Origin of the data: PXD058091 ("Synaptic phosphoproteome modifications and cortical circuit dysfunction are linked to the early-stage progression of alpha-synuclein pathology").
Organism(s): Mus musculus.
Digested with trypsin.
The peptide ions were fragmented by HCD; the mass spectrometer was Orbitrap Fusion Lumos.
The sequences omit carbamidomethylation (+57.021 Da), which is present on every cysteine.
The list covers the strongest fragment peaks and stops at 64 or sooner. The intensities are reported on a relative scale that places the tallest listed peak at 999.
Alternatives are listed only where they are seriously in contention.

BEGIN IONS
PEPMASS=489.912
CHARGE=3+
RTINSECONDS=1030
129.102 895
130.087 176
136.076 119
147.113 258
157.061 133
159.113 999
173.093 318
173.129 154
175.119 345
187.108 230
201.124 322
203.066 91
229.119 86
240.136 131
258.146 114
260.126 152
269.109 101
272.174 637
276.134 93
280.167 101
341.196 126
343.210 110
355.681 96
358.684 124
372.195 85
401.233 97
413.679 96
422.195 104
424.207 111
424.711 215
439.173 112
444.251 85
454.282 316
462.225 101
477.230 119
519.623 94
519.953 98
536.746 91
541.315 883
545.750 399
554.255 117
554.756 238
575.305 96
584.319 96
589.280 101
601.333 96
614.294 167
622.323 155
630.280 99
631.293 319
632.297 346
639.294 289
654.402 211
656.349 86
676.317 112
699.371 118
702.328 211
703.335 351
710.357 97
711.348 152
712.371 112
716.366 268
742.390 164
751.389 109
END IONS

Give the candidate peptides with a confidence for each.
KKEQSDISIS(+79.97)PR
Confidence: 99%

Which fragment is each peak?
- 129.102: b2++
- 541.315: y5-H3PO4
- 272.174: y2
- 175.119: y1
- 454.282: y4-H3PO4
- 639.294: y5
- 716.366: b6
- 654.402: y6-H3PO4
- 341.196: y3-H3PO4
- 358.684: b6++
- 439.173: y3
- 601.333: b5

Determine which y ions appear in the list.
y1, y2, y3 and y5.